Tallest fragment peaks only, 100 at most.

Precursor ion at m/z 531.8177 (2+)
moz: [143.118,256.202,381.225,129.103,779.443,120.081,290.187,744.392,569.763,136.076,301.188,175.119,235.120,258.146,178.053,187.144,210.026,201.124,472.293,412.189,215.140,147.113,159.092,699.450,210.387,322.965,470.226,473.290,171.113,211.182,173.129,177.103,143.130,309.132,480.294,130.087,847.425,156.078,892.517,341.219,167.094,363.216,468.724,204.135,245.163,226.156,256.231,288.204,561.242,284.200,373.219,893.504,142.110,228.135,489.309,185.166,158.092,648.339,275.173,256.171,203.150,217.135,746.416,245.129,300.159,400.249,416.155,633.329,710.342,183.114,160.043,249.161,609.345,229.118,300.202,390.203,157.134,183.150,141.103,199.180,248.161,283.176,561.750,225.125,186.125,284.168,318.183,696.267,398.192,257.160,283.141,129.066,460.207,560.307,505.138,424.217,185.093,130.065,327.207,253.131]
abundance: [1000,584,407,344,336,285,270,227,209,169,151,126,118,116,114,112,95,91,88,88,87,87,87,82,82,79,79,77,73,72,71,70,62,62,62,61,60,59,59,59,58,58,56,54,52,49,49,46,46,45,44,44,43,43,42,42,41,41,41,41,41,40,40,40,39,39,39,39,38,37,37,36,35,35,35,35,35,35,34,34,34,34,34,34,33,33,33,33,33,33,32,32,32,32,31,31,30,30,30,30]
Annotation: 147.11 y1; 381.23 y3; 480.29 y4; 779.44 y7; 171.11 b1; 284.20 b2; 341.22 b3; 129.10 y1-H2O; 130.09 y1-NH3; 363.22 y3-H2O; 143.12 a1; 256.20 a2; 300.16 internal GIE
ID: [Carbamidomethyl]-LIGIEVPHK (0.90)
Error: -2.3 ppm
Intensity explained: 36%
Organism: Mus musculus
Measured neutral mass: 1061.621 Da

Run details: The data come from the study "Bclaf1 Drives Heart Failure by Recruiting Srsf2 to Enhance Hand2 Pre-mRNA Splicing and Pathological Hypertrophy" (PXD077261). Sample species: Mus musculus. Sample details: extract: gel band, in-gel tryptic digest. The digestion used trypsin. Fragmentation was carried out by HCD, with Q Exactive as the instrument.